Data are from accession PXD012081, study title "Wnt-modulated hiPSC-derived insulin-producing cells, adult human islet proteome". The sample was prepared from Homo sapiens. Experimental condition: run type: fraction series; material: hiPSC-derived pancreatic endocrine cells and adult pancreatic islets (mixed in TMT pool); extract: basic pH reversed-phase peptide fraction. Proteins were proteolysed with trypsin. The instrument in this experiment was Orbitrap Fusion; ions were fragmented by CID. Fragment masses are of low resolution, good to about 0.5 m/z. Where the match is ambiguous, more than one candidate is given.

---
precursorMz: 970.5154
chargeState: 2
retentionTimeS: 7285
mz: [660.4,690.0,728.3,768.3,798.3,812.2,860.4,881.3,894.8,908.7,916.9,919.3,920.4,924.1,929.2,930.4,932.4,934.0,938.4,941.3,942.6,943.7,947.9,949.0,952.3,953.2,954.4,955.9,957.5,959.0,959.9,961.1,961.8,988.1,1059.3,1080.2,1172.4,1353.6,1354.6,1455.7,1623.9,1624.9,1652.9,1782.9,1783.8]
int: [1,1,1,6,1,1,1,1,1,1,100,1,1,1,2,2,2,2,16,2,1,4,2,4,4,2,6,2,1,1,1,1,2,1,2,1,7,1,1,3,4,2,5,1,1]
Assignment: [TMT6plex]-SPAPADIAQTVQEDLR
Certainty: near certain, 99%
Could also be: none
Modified residues: a TMT 6/10/11-plex tag on the N-terminus; Chemical formula: C80[13C]4H139N22[15N]O29; Precursor error: -2.6 ppm; Backbone bonds with an ion: 6 of 15; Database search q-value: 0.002; Protein match: Ras GTPase-activating protein-binding protein 1 (G3BP1, Q13283); Observed mass: 1939.016 Da; Peptide ends: one end was not made by the enzyme; Order not shown by the fragments: P2-A3, P4-D6, Q9-D14, L15-R16
Peak assignments: b6 = 768.3, b8 = 952.3, b8 M+1 = 953.2, y9 = 1059.3, y10 = 1172.4, y13 = 1455.7, y15 = 1623.9, y15 M+1 = 1624.9, b14 = 1652.9